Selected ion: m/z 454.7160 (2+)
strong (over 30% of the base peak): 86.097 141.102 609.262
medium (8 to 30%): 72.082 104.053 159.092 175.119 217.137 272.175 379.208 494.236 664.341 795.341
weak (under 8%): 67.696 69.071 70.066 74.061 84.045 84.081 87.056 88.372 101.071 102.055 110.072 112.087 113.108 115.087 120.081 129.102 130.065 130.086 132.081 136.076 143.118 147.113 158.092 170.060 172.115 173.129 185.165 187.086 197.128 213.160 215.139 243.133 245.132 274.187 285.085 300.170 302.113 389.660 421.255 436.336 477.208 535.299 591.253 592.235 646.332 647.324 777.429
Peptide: IWDN[Deamidated]GFR
P(correct): 99%
PTMs: deamidation on N4
Formula: C42H57N11O12
Mass error: -1.5 ppm
Explained intensity: 56%
Backbone bonds with an ion: 5 of 6
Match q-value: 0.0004
From protein: TRAP dicarboxylate transporter, DctP subunit (Pden_4817, A1BBI4)
Position in protein: 149-155
Observed mass: 907.417 Da
Labelled peaks:
86.097,imm. L/I
609.262,y5
379.208,y3
795.341,y6
494.236,y4
272.175,a2
175.119,y1
159.092,imm. W
120.081,imm. F
389.660,y6-NH3(2+)
300.170,b2
592.235,y5-NH3
591.253,y5-H2O
112.087,imm. R-NH3
158.092,y1-NH3
477.208,y4-NH3
302.113,WD internal

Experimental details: The sample comes from Paracoccus denitrificans SD1. Sample details: material: cells. For digestion, trypsin was used. Recorded with HCD fragmentation (instrument: Orbitrap Exploris 480).